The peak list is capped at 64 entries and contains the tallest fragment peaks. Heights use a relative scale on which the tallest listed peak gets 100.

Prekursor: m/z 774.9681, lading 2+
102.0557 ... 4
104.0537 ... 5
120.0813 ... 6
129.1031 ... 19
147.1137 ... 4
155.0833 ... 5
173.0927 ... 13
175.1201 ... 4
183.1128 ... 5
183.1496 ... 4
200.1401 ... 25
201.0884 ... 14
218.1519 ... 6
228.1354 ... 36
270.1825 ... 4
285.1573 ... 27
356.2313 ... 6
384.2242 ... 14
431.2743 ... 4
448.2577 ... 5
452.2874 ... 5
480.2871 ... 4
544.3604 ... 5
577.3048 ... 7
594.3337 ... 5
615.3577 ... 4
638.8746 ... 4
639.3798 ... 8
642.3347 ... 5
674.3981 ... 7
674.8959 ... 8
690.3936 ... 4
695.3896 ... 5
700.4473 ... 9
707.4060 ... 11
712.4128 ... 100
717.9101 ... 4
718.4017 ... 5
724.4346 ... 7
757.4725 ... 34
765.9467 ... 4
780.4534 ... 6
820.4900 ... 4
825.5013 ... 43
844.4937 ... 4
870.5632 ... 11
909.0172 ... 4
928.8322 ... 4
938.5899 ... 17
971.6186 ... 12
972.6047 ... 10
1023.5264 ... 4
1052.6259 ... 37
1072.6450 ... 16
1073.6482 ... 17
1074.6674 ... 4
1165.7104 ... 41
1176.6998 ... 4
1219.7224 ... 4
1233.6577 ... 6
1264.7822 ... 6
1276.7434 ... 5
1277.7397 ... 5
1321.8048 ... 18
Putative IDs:
* NIGVLNLLPGNLGVR, 99%
Molecular formula: C69H121N21O19; Share of listed intensity explained: 58%; Bonds covered: 9 of 14; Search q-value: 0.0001; Neutral mass: 1547.922 Da; Order not shown by the fragments: N1-I2, G10-V14
Fragment ions: int. PG (155.0833) | y1 (175.1201) | a2 (200.1401) | b2 (228.1354) | int. IGV (270.1825) | b3 (285.1573) | a4 (356.2313) | b4 (384.2242) | b5-17 (480.2871) | b6-17 (594.3337) | y6 (615.3577) | y7-17 (695.3896) | b7-17 (707.4060) | y7 (712.4128) | b7 (724.4346) | b8-17 (820.4900) | y8 (825.5013) | y9 (938.5899) | y10 (1052.6259) | y11 (1165.7104) | y12 (1264.7822) | y13 (1321.8048)

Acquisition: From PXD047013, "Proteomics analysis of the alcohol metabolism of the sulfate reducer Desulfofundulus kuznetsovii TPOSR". The biological source of the sample is Desulfofundulus sp. TPOSR. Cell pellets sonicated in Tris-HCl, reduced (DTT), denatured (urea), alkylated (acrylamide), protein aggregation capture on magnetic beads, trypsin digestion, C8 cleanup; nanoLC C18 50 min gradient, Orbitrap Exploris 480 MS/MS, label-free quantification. The protease used was trypsin. MS instrument: Orbitrap Exploris 480 | fragmentation: HCD.